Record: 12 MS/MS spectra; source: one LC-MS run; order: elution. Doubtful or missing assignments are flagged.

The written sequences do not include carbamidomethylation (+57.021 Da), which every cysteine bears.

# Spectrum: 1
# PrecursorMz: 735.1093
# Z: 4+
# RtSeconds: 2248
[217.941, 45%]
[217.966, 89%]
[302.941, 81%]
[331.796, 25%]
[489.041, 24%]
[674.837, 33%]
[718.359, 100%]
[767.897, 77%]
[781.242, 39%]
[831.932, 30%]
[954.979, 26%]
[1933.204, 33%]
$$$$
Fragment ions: 674.837 is y12^2+ | 718.359 is y13^2+ | 767.897 is y14^2+ | 831.932 is y15^2+
Likeliest peptide: KGALETDNSNSSAQVSTVGQTSREQQSK
Certainty: 60%
Alternative assignments: something else, probability 40%

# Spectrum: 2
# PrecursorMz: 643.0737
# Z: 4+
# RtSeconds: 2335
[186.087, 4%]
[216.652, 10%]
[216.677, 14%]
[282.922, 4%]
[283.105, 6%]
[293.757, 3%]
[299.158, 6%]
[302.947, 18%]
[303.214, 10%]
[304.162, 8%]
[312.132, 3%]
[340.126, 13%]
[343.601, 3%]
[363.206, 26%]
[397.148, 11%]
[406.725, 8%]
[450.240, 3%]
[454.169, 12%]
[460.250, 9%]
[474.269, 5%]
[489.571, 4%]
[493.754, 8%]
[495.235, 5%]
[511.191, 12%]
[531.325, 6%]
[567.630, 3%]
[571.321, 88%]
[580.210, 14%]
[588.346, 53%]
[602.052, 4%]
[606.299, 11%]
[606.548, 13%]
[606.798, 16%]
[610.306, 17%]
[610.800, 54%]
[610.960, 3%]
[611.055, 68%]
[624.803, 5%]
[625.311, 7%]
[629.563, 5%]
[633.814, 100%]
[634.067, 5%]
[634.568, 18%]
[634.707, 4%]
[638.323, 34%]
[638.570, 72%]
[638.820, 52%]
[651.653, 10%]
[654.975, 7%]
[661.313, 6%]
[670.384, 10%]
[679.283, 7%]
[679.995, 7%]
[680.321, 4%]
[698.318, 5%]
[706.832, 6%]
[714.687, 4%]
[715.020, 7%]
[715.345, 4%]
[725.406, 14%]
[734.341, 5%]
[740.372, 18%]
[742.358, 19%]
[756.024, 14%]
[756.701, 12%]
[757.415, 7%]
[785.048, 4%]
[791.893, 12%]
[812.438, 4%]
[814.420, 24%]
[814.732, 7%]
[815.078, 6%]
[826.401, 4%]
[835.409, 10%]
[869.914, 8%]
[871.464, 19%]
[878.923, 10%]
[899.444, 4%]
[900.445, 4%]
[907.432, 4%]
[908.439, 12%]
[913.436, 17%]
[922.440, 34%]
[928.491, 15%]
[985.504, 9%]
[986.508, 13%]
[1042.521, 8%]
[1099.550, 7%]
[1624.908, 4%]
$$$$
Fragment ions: -
Likeliest peptide: no reliable match
Seems to contain ions of: QGGGGGGGSVPGIER (2+), giving 186.087 is b2 | 304.162 is y2 | 474.269 is y4 | 571.321 is y5 | 670.384 is y6 | 757.415 is y7 | 871.464 is y9 | 928.491 is y10 | 985.504 is y11 | 1042.521 is y12 | 1099.550 is y13

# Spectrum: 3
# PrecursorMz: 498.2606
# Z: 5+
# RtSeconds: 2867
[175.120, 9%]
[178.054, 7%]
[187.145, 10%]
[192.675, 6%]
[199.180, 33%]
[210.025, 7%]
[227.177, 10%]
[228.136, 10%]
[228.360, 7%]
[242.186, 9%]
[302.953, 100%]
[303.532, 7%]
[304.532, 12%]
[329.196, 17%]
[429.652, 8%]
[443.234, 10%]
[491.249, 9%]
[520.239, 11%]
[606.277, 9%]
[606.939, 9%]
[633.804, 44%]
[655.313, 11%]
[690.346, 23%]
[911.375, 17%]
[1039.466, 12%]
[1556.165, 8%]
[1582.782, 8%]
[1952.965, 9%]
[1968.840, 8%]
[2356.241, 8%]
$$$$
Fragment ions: -
Likeliest peptide: no confident match

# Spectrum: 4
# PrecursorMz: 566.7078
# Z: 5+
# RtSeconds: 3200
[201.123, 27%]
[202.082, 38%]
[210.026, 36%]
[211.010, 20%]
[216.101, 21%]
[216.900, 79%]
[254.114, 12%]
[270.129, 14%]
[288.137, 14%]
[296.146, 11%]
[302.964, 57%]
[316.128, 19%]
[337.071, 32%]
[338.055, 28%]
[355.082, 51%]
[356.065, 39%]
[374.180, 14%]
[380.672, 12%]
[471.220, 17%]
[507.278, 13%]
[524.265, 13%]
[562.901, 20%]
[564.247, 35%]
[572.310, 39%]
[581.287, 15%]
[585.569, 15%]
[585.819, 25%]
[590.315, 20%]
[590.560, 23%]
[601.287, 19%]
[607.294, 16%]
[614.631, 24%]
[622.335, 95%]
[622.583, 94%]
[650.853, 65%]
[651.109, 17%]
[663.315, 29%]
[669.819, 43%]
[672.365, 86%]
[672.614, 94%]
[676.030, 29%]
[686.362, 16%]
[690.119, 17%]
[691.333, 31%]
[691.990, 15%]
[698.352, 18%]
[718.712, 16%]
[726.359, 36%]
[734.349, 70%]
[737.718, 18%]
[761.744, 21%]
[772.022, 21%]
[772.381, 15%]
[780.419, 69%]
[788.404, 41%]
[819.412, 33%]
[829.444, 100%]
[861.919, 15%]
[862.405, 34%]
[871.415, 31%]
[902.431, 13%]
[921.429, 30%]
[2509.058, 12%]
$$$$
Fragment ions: -
Likeliest peptide: not identified

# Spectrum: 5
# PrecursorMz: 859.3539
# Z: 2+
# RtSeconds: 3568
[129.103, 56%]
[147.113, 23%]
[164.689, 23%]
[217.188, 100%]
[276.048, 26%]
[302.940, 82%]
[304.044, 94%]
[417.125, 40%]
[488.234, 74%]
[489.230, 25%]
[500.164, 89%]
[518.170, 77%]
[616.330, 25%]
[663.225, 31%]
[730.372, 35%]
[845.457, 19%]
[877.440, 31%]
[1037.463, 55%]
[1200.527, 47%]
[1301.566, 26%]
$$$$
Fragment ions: -
Likeliest peptide: not identified

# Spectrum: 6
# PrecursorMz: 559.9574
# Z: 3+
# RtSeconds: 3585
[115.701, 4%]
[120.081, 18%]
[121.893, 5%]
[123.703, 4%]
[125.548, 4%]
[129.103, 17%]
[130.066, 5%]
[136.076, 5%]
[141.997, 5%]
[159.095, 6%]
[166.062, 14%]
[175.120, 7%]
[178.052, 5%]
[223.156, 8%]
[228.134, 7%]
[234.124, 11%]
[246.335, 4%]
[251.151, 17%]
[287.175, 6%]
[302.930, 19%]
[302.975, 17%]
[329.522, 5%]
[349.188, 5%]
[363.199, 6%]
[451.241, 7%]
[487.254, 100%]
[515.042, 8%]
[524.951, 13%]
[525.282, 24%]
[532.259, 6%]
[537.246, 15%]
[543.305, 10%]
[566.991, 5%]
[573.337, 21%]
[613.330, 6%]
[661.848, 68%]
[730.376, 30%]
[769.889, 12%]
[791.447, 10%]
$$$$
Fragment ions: -
Likeliest peptide: unknown

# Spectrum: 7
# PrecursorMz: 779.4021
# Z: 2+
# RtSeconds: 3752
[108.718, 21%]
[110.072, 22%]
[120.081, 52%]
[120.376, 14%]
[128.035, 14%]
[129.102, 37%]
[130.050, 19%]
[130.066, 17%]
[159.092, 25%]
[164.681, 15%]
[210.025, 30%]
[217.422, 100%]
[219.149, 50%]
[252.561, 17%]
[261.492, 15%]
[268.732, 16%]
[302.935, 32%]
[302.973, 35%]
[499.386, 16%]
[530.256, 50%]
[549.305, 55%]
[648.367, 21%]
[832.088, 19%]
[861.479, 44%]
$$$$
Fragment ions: -
Likeliest peptide: no peptide assigned

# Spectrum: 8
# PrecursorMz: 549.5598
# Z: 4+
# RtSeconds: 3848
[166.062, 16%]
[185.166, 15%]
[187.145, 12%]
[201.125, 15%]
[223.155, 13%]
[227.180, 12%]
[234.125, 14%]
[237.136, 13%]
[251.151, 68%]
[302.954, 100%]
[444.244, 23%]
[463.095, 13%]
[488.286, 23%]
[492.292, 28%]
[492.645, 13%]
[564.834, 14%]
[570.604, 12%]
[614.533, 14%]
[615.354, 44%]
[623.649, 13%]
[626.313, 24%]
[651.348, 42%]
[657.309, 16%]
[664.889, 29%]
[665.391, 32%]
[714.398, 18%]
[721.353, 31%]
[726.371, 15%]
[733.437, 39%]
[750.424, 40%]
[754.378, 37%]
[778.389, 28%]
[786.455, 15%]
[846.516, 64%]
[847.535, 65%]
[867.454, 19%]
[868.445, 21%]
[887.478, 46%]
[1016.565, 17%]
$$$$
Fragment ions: 444.244 is y7^2+ | 488.286 is y4 | 564.834 is y9^2+ | 615.354 is y10^2+ | 626.313 is b6 | 651.348 is y5 | 664.889 is y11^2+ | 665.391 is y11^2+ isotope | 714.398 is b14-H2O^2+ | 750.424 is y6 | 754.378 is b8 | 867.454 is b9 | 887.478 is y7
Likeliest peptide: (pyro)-QTGKEVAGLVTLKHVYEIAR
Certainty: 90%

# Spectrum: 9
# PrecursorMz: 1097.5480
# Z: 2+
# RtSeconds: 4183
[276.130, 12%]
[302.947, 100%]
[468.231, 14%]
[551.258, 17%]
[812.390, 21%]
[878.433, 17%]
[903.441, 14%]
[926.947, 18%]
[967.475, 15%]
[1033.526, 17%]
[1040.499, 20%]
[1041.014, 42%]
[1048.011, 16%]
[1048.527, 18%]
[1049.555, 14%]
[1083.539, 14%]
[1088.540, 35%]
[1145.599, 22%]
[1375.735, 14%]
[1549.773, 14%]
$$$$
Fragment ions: -
Likeliest peptide: unidentified

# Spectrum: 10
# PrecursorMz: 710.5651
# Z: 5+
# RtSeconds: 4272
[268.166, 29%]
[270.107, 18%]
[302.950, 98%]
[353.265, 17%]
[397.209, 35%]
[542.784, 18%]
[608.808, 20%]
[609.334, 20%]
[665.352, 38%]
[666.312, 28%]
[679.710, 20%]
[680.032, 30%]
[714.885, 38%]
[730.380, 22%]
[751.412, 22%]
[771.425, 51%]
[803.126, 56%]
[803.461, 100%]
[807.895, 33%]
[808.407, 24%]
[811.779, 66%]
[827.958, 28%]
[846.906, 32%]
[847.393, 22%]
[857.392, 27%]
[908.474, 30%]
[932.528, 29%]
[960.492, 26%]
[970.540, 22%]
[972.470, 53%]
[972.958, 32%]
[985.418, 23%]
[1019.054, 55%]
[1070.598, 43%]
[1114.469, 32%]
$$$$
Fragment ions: -
Likeliest peptide: unknown

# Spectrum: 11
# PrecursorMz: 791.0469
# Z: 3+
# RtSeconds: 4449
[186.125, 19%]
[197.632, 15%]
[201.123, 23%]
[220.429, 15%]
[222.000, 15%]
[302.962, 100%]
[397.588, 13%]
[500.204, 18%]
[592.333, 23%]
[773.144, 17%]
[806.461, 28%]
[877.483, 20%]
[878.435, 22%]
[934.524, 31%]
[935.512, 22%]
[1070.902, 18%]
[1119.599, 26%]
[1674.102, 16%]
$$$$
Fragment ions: 592.333 is y6 | 806.461 is y8 | 878.435 is y16^2+ | 935.512 is y9
Likeliest peptide: QDVLCLCFSPSEETLVASTSK
Certainty: 60%
Alternative assignments: something else, probability 40%

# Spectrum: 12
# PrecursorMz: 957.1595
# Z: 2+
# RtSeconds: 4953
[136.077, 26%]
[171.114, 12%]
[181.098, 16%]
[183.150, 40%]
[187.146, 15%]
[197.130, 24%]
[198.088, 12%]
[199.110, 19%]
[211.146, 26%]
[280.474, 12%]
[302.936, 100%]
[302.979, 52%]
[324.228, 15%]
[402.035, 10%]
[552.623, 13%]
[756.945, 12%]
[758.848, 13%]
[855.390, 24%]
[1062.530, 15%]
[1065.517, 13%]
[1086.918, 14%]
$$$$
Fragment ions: -
Likeliest peptide: no reliable match

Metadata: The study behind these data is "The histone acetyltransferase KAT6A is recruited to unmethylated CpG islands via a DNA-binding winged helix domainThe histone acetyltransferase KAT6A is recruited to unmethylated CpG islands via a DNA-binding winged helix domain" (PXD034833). Taxon: Homo sapiens. Affinity purification–mass spectrometry to identify interaction partners of the histone acetyltransferase KAT6A. FLAG-HA-tagged wild-type KAT6A, a winged helix WH1 KQ-AA DNA-binding mutant and a FLAG-HA-GFP control were stably expressed in HEK293 cells and immunoprecipitated, in biological triplicates. Recorded for this sample: strain: HEK293; material: cells; extract: FLAG immunoprecipitation. Protein digestion was performed with trypsin. Fragmentation: HCD; instrument: Q Exactive HF.